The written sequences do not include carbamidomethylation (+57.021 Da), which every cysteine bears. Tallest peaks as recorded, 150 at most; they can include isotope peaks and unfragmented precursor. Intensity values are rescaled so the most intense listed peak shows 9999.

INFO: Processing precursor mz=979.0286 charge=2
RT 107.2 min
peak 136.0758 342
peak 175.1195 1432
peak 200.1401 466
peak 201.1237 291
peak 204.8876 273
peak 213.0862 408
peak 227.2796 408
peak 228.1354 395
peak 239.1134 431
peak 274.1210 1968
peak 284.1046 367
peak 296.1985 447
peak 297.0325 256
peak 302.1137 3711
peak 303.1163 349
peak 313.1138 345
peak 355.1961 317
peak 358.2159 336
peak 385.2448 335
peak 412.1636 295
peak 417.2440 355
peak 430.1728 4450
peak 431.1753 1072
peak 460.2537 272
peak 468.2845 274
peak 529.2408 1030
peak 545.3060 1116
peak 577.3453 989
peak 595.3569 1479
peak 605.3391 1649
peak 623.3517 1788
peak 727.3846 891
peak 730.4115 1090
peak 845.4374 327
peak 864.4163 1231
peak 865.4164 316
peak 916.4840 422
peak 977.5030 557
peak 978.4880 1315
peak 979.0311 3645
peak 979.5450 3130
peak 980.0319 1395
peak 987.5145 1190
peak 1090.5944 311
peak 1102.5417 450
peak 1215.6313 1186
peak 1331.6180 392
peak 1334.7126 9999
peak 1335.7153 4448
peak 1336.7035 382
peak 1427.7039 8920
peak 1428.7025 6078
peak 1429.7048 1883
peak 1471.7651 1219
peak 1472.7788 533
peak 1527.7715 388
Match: ISLATHPFLLGFDQLER (confident)
PTMs: none
Mass error: -2.2 ppm
Backbone bonds with an ion: 9 of 16
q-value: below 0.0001
Organism: Paracoccus denitrificans
Fragment matches:
| m/z | ion |
|---|---|
| 175.12 | y1 |
| 201.12 | b2 |
| 296.20 | b3-18 |
| 358.22 | int PFL |
| 385.24 | b4 |
| 417.24 | y3 |
| 468.28 | b5-18 |
| 545.31 | y4 |
| 595.36 | a6 |
| 605.34 | b6-18 |
| 623.35 | b6 |
| 727.38 | y12-18^2 |
| 864.42 | y7 |
| 865.42 | y7+i |
| 979.03 | precursor^2 |
| 1090.59 | y9 |
| 1334.71 | y11 |
| 1335.72 | y11+i |
| 1471.77 | y12 |
| 1472.78 | y12+i |

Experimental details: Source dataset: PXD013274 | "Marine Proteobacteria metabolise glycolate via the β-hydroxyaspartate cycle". The sample was sourced from Paracoccus denitrificans PD1222. Sample details: strain: PD1222; material: cells; time: mid-exponential phase; extract: SDS lysate, tryptic peptides (SP3). The protein sample was treated with trypsin for digestion. The peptides were measured on Q Exactive.